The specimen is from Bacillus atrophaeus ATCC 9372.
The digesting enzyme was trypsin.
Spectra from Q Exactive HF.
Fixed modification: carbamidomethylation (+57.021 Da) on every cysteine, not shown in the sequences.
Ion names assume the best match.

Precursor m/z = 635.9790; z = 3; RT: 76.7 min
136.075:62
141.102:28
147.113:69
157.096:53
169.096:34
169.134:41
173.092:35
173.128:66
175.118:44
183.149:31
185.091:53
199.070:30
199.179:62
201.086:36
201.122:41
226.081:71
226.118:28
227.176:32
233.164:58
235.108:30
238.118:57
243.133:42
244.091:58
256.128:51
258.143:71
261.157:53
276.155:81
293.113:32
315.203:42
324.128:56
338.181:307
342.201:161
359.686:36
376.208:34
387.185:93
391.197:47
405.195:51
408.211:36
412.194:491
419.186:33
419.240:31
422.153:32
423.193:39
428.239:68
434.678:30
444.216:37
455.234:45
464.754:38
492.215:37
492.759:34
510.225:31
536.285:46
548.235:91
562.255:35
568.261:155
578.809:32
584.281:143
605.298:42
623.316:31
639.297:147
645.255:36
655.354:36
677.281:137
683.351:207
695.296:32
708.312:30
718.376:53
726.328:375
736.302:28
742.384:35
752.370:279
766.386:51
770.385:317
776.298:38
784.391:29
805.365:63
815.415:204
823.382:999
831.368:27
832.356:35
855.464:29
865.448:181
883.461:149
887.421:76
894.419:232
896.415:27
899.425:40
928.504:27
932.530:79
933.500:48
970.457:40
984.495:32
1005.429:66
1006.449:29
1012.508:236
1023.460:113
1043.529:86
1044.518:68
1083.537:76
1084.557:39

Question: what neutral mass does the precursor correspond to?
In daltons, 1904.915, from (m/z − 1.00728) × 3.

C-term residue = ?
Lysine [K].

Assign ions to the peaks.
* 147.113 = y1 +K
* 276.155 = y2 +E
* 405.195 = y3 +E
* 568.261 = y4 +Y
* 639.297 = y5 +A
* 726.328 = y6 +S
* 823.382 = y7 +P
* 412.194 = y7 2+
* 894.419 = y8 +A
* 1023.460 = y9 +E
* 261.157 = b2 +FL
* 455.234 = b4 +GH
* 584.281 = b5 +E
* 683.351 = b6 +V
* 770.385 = b7 +S
* 883.461 = b8 +I
* 1012.508 = b9 +E
* 1083.537 = b10 +A
* 258.143 = y2-H2O
* 387.185 = y3-H2O
* 708.312 = y6-H2O
* 805.365 = y7-H2O
* 752.370 = b7-H2O
* 865.448 = b8-H2O
* 233.164 = a2
* 655.354 = a6
* 742.384 = a7
* 141.102 = int AP-CO
* 157.096 = int PS-CO
* 169.096 = int AP
* 173.092 = int EA-CO
* 173.128 = int SI-CO
* 185.091 = int PS
* 201.086 = int EA
* 201.122 = int SI
* 235.108 = int AY
* 238.118 = int APS-H2O
* 243.133 = int IE
* 256.128 = int APS
* 293.113 = int YE
* 324.128 = int GHE
* 422.153 = int YEE
* 548.235 = int PSAYE
* 677.281 = int PSAYEE
* 136.075 = imm Y

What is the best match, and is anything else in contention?
FLGHEVSIEAPSAYEEK (99%)

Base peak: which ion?
The peak at m/z 823.382 is y7: the last 7 residues (PSAYEEK), charge 1+.

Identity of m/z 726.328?
The ion observed at m/z 726.328 is y6. It represents the last 6 residues (SAYEEK), charge 1+.

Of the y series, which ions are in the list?
y1, y2, y3, y4, y5, y6, y7, y8 and y9.